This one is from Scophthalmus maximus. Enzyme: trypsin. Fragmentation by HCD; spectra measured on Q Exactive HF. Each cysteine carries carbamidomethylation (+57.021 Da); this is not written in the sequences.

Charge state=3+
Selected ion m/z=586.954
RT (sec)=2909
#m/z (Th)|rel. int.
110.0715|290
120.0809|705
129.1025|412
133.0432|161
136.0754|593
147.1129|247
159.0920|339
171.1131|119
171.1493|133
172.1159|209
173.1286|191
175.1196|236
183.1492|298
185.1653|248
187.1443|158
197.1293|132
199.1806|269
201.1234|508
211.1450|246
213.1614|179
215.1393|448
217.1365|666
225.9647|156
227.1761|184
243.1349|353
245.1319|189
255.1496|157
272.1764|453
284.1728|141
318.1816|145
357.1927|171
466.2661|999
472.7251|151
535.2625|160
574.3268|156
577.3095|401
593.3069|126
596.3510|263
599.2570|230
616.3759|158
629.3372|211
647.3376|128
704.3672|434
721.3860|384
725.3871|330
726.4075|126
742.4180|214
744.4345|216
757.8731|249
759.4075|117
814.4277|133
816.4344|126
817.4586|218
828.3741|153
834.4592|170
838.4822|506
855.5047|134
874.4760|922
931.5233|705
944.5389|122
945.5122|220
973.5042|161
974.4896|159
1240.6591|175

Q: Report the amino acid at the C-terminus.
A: Lysine [K].

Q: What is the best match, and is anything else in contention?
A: {"MLCNSDSILEALQHK": 0.99}

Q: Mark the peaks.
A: 217.1365 -> a2; 838.4822 -> y7; 129.1025 -> y1-H2O; 577.3095 -> y10 2+; 725.3871 -> y6; 110.0715 -> imm(H); 596.3510 -> y5; 757.8731 -> y13 2+; 147.1129 -> y1; 245.1319 -> b2; 1240.6591 -> y11; 133.0432 -> imm(C(cam)); 284.1728 -> y2

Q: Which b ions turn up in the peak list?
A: b2.

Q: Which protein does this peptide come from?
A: NADH dehydrogenase [ubiquinone] flavoprotein 2, mitochondrial (F2P81_000226, A0A2U9BIS4), residues 133 to 147 (other genes whose proteins hold it: 2).

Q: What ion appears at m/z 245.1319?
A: That peak, m/z 245.1319, is b2: the first 2 residues (ML), charge 1+.

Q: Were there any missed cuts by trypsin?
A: Zero.